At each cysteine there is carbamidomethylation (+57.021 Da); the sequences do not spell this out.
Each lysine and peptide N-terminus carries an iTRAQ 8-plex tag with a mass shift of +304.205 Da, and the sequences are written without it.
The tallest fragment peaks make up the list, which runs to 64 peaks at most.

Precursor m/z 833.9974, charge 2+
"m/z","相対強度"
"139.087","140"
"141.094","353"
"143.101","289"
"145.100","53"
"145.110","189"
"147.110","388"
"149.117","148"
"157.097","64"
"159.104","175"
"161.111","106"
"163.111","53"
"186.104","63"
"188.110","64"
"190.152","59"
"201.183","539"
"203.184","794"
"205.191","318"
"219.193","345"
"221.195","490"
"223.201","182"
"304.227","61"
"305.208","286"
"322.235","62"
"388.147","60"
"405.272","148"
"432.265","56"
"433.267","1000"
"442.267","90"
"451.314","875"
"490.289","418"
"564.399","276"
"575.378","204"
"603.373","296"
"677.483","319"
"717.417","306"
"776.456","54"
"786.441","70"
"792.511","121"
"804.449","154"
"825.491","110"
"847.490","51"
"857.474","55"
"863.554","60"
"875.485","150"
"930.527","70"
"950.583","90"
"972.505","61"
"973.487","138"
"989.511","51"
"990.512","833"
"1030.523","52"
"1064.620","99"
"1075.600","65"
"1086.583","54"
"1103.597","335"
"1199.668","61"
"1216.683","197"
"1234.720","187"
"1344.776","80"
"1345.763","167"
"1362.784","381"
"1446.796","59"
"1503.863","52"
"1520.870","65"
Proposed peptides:
  QGLNSADLLK (very high)
Modifications: only the fixed ones; Chemical formula: C59[13C]14H127N19[15N]2O22; Monoisotopic mass: 1665.9875 Da; Peptide ends: one end was not made by the enzyme; Residues whose order the peaks leave open: none
Fragment matches:
m/z 388.147: internal-NSAD
m/z 405.272: a_1
m/z 433.267: b_1
m/z 451.314: y_1
m/z 490.289: b_2
m/z 564.399: y_2
m/z 575.378: a_3
m/z 603.373: b_3
m/z 677.483: y_3
m/z 717.417: b_4
m/z 776.456: a_5
m/z 786.441: b_5-H2O
m/z 792.511: y_4
m/z 804.449: b_5
m/z 825.491: p-NH3^2+
m/z 847.490: a_6
m/z 857.474: b_6-H2O
m/z 863.554: y_5
m/z 875.485: b_6
m/z 950.583: y_6
m/z 972.505: b_7-H2O
m/z 973.487: b_7-NH3
m/z 990.512: b_7
m/z 1064.620: y_7
m/z 1075.600: a_8
m/z 1103.597: b_8
m/z 1216.683: b_9
m/z 1234.720: y_9

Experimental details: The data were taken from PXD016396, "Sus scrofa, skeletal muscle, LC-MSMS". Sample origin: Sus scrofa domesticus. Conditions of this sample: run type: fraction series; strain: Duroc x Landrace x Large White crossbred; material: longissimus dorsi skeletal muscle; multiplexed diets: control (1.31% lysine), lysine deficiency (0.83% lysine), lysine rescue, pooled reference; fraction: 14. The sample was digested using trypsin. Fragment spectra were generated by HCD and measured on Orbitrap Fusion.